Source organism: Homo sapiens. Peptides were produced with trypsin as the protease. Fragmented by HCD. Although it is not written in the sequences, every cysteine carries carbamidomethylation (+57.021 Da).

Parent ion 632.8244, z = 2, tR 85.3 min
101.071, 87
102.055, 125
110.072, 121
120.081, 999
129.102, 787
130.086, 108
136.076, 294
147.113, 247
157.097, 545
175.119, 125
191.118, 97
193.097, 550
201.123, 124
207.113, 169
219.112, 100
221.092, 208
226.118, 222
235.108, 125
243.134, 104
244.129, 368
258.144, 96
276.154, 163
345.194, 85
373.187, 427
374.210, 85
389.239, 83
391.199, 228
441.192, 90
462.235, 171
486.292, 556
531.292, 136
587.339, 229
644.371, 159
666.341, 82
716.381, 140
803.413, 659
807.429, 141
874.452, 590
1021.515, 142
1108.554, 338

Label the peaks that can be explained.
{"147.113": "y1+", "276.154": "y2+", "389.239": "y3+", "486.292": "y4+", "587.339": "y5+", "716.381": "y6+", "803.413": "y7+", "874.452": "y8+", "1021.515": "y9+", "1108.554": "y10+", "157.097": "b1+", "244.129": "b2+", "391.199": "b3+", "462.235": "b4+", "130.086": "y1-NH3+", "258.144": "y2-H2O+", "226.118": "b2-H2O+", "373.187": "b3-H2O+", "129.102": "a1+", "191.118": "FA-CO internal", "207.113": "SF-CO internal", "219.112": "FA internal", "235.108": "SF internal", "243.134": "LE internal", "102.055": "E immonium", "120.081": "F immonium"}

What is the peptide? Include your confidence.
(carb)-LSFASETPLEK
Confidence in the match: 99%

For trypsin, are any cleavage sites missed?
Count: 0.

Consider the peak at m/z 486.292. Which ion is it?
m/z 486.292 = y4+; the last 4 residues (PLEK), charge 1+.